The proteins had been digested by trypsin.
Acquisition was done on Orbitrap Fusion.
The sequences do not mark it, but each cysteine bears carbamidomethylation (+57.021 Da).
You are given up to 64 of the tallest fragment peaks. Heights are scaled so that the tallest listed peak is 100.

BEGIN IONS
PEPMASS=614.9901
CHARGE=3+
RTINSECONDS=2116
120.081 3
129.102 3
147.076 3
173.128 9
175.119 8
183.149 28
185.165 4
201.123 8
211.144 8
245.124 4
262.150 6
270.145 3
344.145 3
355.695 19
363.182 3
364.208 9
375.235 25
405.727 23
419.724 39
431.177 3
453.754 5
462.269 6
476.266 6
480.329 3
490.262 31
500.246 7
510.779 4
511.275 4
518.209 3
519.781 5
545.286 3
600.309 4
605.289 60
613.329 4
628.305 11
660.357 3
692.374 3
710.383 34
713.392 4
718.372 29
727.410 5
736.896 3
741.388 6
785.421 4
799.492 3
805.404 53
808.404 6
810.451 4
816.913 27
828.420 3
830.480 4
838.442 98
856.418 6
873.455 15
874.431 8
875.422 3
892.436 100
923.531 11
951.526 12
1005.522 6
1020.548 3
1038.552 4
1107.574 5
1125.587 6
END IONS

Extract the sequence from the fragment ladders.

The neutral mass of the precursor (m/z 614.9901, 3+) is 1841.948 Da.

y series, C-terminal residue first, counted from water plus a proton (19.018):
y1 175.119: +156.101 = R
y2 262.150: +87.031 = S
y3 375.235: +113.085 = L/I
y4 490.262: +115.027 = D
y5 605.289: +115.027 = D
y6 718.372: +113.083 = L/I
y7 805.404: +87.032 = S
y8 892.436: +87.032 = S
y9 1005.522: +113.086 = L/I
MH+ - last y ion: 837.43 = a gap of unknown composition

b ladder (N-terminus first), start = proton (1.007):
b2 211.144: +210.137 = a gap that could be L/I + P
b4 480.329: +269.185 = a gap that could be L/I + R
b6 710.383: +230.054 = possibly D + D
b7 838.442: +128.059 = Q
b8 951.526: +113.084 = L/I
b9 1038.552: +87.026 = S
b10 1125.587: +87.035 = S

Sequence with mass gaps: {210.137}{269.185}{230.054}QLSSLDDLSR. I and L are not distinguished.

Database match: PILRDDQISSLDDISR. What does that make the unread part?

PI accounts for the 210.137 gap (calc. 210.137).
LR accounts for the 269.185 gap (calc. 269.185).
DD accounts for the 230.054 gap (calc. 230.054).
Its calculated mass is 1841.948 Da, and the precursor gives 1841.948.

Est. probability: 0.99
Annotated peaks: {"internal-IS-CO": 173.128, "y1": 175.119, "a2": 183.149, "internal-IS": 201.123, "b2": 211.144, "y2-NH3": 245.124, "y2": 262.150, "internal-LDD": 344.145, "b6²⁺": 355.695, "y3": 375.235, "b7²⁺": 419.724, "internal-SLDD": 431.177, "b8²⁺": 476.266, "b4": 480.329, "y4": 490.262, "internal-LRDD": 500.246, "b9-H2O²⁺": 510.779, "b9²⁺": 519.781, "y5": 605.289, "b6-H2O": 692.374, "b6": 710.383, "y6": 718.372, "y7": 805.404, "y14-NH3²⁺": 808.404, "a7": 810.451, "y14²⁺": 816.913, "b7": 838.442, "y15²⁺": 873.455, "y8-H2O": 874.431, "y8": 892.436, "a8": 923.531, "b8": 951.526, "y9": 1005.522, "b9-H2O": 1020.548, "b9": 1038.552, "b10-H2O": 1107.574, "b10": 1125.587}